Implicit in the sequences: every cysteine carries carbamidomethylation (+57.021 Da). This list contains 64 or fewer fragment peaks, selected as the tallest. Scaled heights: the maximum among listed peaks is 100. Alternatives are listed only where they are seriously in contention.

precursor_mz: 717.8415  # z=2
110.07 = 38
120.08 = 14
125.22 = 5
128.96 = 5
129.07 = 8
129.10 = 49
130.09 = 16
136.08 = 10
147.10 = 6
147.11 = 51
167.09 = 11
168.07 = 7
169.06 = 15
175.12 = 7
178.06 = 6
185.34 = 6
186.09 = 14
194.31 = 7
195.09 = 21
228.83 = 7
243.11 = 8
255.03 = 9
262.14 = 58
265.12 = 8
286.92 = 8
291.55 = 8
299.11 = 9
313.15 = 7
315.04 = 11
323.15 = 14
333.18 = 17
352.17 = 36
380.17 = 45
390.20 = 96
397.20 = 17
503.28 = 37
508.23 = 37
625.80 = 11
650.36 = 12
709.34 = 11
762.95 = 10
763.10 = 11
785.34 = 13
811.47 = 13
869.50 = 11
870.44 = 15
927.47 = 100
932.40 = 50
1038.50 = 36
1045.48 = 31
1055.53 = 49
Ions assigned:
- immonium H, 110.07
- immonium F, 120.08
- GA internal, 129.07
- y1-18, 129.10
- y1-17, 130.09
- immonium Y, 136.08
- y1, 147.11
- GH-28 internal, 167.09
- b2-17, 169.06
- b2, 186.09
- GH internal, 195.09
- b3, 243.11
- y2, 262.14
- QGH internal, 323.15
- y3, 333.18
- a4, 352.17
- b4, 380.17
- y4, 390.20
- y5, 503.28
- b5, 508.23
- y6, 650.36
- p-17(2+), 709.34
- b8, 785.34
- y8, 870.44
- y9, 927.47
- b9, 932.40
- y10-17, 1038.50
- b10, 1045.48
- y10, 1055.53
Possible sequences:
  GQGHQGGYFLGAN[+0.9840]K - firm, 99%
PTMs: deamidation on N13
Molecular formula: C63H91N19O20
Intensity explained: 83%
Bond coverage: 11 of 13
Protein: Mitogen-activated protein kinase kinase kinase kinase 3 (MAP4K3, Q8IVH8)
Position in protein: 380-393
Species: Homo sapiens
Observed mass: 1433.668 Da
Order not fixed by the main ion series: G1-Q2, G7-Y8

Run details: Species of origin: Homo sapiens. Fragmentation mode: HCD.